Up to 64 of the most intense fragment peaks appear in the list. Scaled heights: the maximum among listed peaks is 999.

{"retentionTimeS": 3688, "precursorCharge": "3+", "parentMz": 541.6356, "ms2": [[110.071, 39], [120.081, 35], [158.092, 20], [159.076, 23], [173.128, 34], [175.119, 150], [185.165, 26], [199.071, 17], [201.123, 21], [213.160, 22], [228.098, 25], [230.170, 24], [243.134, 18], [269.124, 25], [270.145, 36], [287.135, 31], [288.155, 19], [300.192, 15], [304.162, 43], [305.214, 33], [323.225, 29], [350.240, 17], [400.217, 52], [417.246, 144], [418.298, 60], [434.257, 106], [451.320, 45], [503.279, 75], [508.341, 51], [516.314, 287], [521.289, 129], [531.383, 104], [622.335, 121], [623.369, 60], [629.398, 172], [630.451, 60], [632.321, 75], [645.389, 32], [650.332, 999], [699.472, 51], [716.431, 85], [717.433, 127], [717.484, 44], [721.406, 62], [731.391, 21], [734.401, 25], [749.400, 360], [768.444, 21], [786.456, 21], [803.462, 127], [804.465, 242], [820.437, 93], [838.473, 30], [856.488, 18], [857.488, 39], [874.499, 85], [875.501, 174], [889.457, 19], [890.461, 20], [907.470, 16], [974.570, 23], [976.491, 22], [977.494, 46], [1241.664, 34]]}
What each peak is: y1 = 175.119; y2 = 304.162; y3 = 417.246; y4 = 516.314; y5 = 629.398; y6 = 716.431; y7 = 803.462; y8 = 874.499; b1 = 434.257; b2 = 521.289; b3 = 650.332; b4 = 749.400; b5 = 820.437; b6 = 907.470; y1-NH3 = 158.092; y2-NH3 = 287.135; y3-NH3 = 400.217; y8-H2O = 856.488; b2-H2O = 503.279; b3-H2O = 632.321; b4-H2O = 731.391; b6-H2O = 889.457; b7-H2O = 976.491; a3 = 622.335; a4 = 721.406; int AS = 159.076; int SL-CO = 173.128; int LV-CO = 185.165; int SL = 201.123; int LV = 213.160; int LE = 243.134; int SSL-H2O = 270.145; int SSL = 288.155; int SLV = 300.192; whole tag = 305.214; b6-H2O M+1 = 890.461
Potential peptides:
1. [TMTpro]-ESEVASSLVLER - high
Mods: a TMTpro tag on the N-terminus
Formula: C63[13C]7H120N16[15N]2O25
Error: +0.1 ppm
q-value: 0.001
Protein match: Single-stranded DNA-binding protein, mitochondrial (Ssbp1, P28042)
Protein positions: 17-28
Peptide ends: one end was not made by the enzyme

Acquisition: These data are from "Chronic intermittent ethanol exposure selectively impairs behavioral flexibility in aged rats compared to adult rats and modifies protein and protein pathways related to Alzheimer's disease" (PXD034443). In terms of species, the sample is from Rattus norvegicus. Experimental condition: material: hippocampus; time: young adult (8 weeks old at start); tmt mix: ethanol gavage and water gavage rats; fraction: 13. The digesting enzyme was trypsin. Acquired on Q Exactive HF.